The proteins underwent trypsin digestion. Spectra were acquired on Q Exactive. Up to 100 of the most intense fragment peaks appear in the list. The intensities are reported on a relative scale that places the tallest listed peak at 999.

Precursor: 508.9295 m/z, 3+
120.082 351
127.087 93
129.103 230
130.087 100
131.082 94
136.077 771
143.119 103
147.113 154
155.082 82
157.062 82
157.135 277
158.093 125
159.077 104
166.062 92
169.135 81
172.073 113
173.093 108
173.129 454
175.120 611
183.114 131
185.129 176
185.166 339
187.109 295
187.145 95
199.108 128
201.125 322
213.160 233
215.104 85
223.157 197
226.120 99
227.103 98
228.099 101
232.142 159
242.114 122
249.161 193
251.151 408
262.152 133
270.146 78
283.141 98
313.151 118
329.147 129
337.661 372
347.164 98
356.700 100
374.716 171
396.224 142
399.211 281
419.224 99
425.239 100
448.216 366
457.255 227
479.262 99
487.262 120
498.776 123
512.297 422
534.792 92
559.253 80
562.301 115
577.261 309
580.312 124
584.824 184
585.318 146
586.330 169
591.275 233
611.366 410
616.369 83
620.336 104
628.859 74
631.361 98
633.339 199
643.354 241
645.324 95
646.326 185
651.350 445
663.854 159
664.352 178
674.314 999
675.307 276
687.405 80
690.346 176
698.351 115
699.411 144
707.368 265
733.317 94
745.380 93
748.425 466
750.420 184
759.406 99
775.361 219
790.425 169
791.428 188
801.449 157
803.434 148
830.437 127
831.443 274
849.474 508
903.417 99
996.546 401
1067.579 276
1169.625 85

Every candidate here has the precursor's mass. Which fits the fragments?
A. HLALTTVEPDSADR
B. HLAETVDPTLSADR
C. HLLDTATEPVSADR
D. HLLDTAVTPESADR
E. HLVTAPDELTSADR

Final answer: D, HLLDTAVTPESADR. Matched fragment ions of the b and y series: 3 for A, 6 for B, 6 for C, 11 for D and 3 for E.

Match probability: 99%
What each peak is: 158.093 y1-NH3, 175.120 y1, 223.157 a2, 251.151 b2, 329.147 y6-NH3^2+, 337.661 y6^2+, 448.216 y4, 479.262 b4, 559.253 y5-H2O, 562.301 b5-H2O, 577.261 y5, 580.312 b5, 633.339 b6-H2O, 651.350 b6, 674.314 y6, 750.420 b7, 775.361 y7